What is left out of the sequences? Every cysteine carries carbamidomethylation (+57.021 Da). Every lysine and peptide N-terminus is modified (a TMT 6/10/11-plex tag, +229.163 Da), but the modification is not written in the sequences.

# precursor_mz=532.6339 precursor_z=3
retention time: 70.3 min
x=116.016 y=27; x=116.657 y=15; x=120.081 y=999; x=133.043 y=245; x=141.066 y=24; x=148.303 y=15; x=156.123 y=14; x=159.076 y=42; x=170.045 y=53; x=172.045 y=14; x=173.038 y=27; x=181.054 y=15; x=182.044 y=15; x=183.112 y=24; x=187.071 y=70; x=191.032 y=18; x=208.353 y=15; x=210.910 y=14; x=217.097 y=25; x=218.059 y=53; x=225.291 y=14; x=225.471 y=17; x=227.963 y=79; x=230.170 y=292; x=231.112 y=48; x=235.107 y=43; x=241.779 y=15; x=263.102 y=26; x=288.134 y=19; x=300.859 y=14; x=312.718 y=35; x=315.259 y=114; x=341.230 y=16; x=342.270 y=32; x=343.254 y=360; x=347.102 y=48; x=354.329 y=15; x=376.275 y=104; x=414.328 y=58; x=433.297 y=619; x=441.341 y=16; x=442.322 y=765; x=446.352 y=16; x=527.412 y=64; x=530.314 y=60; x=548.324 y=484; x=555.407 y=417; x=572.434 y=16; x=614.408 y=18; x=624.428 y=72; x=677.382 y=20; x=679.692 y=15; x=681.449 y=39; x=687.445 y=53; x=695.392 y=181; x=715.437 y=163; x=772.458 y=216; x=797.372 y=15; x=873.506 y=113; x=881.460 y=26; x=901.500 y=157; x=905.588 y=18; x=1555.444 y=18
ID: IVICGEFDGK
Match confidence: secure, 99%
Modifications: only the fixed ones; Theoretical neutral mass: 1594.8795 Da; Precursor mass error: +0.3 ppm; Intensity explained: 87%; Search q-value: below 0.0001; Neutral mass: 1594.880 Da
Marked peaks:
376.28 → y1
433.30 → y2
548.32 → y3
695.39 → y4
881.46 → y6
343.25 → b1
442.32 → b2
555.41 → b3
715.44 → b4
772.46 → b5
901.50 → b6
530.31 → y3-H2O
677.38 → y4-H2O
315.26 → a1
414.33 → a2
527.41 → a3
687.45 → a4
873.51 → a6
159.08 → int GE-CO
187.07 → int GE
218.06 → int CG
235.11 → int FD-CO
263.10 → int FD
347.10 → int CGE
120.08 → F immonium
133.04 → C(cam) immonium
230.17 → cleaved tag

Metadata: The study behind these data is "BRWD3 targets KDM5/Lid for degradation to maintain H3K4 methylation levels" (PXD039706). Organism: Drosophila melanogaster. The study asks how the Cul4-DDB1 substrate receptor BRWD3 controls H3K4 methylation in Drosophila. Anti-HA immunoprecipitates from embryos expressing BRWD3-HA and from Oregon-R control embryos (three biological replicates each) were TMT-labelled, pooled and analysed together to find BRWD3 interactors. The sample: material: embryos; time: 18-24 h after egg laying; extract: anti-HA immunoprecipitation; mixed conditions: BRWD3-HA IP and Oregon-R control IP, 3 replicates each. Proteins were cut into peptides with trypsin. Recorded with HCD fragmentation (instrument: Orbitrap Fusion).